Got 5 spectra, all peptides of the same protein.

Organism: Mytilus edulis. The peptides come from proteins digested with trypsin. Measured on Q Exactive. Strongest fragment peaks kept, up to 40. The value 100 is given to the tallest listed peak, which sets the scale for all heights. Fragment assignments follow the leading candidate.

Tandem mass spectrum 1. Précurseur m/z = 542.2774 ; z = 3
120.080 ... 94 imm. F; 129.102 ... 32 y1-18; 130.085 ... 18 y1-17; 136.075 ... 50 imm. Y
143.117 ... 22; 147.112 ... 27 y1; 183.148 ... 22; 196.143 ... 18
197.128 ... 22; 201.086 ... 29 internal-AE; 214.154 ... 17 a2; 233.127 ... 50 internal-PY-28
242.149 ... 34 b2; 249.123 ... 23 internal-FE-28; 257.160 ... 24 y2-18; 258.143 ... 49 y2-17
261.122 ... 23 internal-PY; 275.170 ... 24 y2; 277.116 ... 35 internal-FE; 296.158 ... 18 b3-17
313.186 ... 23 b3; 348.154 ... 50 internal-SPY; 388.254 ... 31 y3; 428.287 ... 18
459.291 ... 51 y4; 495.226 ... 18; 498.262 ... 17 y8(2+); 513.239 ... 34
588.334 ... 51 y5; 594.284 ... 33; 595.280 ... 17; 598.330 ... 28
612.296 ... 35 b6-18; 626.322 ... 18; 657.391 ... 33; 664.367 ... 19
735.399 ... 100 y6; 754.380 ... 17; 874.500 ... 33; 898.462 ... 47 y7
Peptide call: QLAETSPYFEALQK [very high]

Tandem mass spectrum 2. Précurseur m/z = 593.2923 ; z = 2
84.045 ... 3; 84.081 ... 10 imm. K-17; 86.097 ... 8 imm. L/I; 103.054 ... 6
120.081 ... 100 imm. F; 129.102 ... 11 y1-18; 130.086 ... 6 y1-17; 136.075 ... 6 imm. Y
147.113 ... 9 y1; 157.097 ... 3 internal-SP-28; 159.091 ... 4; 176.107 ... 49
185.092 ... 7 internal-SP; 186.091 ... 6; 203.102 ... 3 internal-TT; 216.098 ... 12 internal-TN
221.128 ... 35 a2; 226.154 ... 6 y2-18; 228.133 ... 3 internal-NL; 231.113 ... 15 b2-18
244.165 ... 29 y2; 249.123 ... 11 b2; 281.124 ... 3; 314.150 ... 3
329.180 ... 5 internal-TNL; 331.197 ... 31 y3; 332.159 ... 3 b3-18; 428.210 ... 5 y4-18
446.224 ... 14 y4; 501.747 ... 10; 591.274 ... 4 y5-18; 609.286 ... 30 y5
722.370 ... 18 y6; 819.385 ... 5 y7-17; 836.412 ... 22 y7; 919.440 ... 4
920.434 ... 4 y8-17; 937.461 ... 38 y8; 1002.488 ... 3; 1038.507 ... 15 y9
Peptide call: FTTNLYDSPK [very high]

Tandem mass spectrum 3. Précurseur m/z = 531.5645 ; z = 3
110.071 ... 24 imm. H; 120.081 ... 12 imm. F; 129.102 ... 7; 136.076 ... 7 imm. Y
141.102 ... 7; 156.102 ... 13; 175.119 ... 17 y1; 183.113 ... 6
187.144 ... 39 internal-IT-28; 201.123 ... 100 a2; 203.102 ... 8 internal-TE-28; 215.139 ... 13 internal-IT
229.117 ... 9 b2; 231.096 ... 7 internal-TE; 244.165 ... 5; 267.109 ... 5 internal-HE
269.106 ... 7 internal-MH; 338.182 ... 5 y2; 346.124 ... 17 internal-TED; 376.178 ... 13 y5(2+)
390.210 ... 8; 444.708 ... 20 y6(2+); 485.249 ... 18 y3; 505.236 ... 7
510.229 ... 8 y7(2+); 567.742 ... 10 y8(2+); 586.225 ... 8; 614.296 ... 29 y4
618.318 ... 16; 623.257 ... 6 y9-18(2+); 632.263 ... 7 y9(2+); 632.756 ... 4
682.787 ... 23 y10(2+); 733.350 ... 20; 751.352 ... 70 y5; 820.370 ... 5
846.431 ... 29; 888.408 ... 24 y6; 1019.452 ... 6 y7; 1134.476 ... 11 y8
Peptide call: DITEDMHHEFYR [very high]

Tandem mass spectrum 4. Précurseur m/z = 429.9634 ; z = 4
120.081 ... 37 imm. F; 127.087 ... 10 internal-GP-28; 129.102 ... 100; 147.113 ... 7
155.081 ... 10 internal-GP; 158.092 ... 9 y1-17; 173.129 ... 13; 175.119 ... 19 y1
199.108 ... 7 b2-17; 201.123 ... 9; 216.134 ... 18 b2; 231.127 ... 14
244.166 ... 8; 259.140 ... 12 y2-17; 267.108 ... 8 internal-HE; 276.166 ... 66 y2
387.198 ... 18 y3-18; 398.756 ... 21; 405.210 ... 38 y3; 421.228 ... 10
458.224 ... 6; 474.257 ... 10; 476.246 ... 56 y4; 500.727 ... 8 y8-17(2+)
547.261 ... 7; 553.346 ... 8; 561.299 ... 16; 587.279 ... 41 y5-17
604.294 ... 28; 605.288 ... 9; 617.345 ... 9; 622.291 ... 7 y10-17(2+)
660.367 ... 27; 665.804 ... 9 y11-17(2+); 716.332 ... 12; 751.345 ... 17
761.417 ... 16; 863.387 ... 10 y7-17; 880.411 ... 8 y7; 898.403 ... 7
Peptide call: SKGPSDKHEFQAETR [very high]

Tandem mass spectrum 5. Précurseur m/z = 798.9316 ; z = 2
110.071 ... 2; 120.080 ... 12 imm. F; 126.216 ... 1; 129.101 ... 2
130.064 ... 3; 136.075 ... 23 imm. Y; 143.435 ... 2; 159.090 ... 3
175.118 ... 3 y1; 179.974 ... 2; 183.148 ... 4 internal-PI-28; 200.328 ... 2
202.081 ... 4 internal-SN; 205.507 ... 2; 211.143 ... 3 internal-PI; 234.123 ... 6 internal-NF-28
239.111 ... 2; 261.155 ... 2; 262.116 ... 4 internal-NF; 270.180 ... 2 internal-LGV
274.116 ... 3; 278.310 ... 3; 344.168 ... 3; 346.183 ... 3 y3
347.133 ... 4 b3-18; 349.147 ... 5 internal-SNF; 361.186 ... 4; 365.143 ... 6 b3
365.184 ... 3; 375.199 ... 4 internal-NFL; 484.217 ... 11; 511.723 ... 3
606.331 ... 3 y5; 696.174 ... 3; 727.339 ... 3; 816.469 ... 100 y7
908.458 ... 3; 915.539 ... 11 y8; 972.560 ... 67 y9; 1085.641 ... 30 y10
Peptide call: YSNFLGVPIFLNGR [very high]

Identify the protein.
TRAP1 (MEDL_12079, A0A8S3QNR0).

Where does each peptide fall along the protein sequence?
SKGPSDKHEFQAETR (98-112), YSNFLGVPIFLNGR (298-311), DITEDMHHEFYR (326-337), FTTNLYDSPK (338-347), QLAETSPYFEALQK (526-539).

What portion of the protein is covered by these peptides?
The peptides include 65 of the 733 residues of the protein (9%).